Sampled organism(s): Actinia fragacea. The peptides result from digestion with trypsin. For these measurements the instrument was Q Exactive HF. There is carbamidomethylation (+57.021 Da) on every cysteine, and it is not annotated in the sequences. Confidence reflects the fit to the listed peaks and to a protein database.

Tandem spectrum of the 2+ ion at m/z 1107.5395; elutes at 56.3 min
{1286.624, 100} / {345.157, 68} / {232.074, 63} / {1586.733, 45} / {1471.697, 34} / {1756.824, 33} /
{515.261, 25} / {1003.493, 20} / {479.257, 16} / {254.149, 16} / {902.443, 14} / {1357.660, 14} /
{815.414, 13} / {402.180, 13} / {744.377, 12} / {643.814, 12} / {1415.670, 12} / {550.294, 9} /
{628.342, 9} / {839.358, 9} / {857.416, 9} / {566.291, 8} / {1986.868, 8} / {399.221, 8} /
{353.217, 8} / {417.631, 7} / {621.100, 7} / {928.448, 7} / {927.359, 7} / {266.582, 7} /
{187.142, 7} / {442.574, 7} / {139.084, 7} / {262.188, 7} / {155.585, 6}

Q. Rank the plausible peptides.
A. ACIIGLDGGAPWTSAGHANAFK (confidence 0.99)

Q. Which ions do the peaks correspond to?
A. 479.257 = y4, 550.294 = y5, 744.377 = y7, 815.414 = y8, 902.443 = y9, 1003.493 = y10, 1286.624 = y12, 643.814 = y12 2+, 1357.660 = y13, 1471.697 = y15, 1586.733 = y16, 1756.824 = y18, 232.074 = b2, 345.157 = b3, 515.261 = b5, 628.342 = b6, 857.416 = b9, 928.448 = b10, 399.221 = int IGLD

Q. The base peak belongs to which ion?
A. At m/z 1286.624 the ion is y12, which denotes the last 12 residues (PWTSAGHANAFK), charge 1+.

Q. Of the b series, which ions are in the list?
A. b2, b3, b5, b6, b9 and b10.